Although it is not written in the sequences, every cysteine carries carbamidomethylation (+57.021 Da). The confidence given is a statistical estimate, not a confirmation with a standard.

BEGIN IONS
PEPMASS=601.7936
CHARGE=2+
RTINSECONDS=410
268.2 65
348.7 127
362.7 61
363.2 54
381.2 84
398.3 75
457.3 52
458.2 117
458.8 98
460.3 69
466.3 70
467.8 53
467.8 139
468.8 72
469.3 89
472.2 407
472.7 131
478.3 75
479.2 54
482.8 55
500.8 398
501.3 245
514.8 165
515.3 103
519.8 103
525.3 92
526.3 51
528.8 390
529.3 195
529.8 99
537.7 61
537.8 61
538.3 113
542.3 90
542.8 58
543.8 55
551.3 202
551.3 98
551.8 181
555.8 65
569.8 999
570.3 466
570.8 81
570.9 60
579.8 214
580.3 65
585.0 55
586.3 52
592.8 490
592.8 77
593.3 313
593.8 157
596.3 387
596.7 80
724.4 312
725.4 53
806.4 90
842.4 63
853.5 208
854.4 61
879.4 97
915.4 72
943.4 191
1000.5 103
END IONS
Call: TTM(ox)EKAGAHLQ [0.99]
Modified residues: oxidation on M3 | Monoisotopic mass: 1201.5761 Da | Mass error: -2.9 ppm | Matched intensity: 38% | Bonds covered: 9 of 10 | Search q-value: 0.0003 | From protein: Glyceraldehyde-3-phosphate dehydrogenase (GAPDH, P04406) | Protein positions: 103-113 | Organism: Homo sapiens
Annotation:
362.7  y7^2
472.2  b9^2
479.2  b4
500.8  y9^2
525.3  y5
528.8  b10^2
551.3  y10^2
592.8  precursor-H2O^2
596.3  y6
724.4  y7
725.4  y7 isotope
806.4  b8
853.5  y8
854.4  y8 isotope
915.4  a9
943.4  b9
1000.5  y9

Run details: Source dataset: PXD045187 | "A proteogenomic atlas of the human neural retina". Species of origin: Homo sapiens. The sample: material: neural retina; clinical group: healthy (no visual impairment). Proteolysis: chymotrypsin. The measurements were made on timsTOF Pro 2. Fragment masses are of low resolution, good to about 0.5 m/z.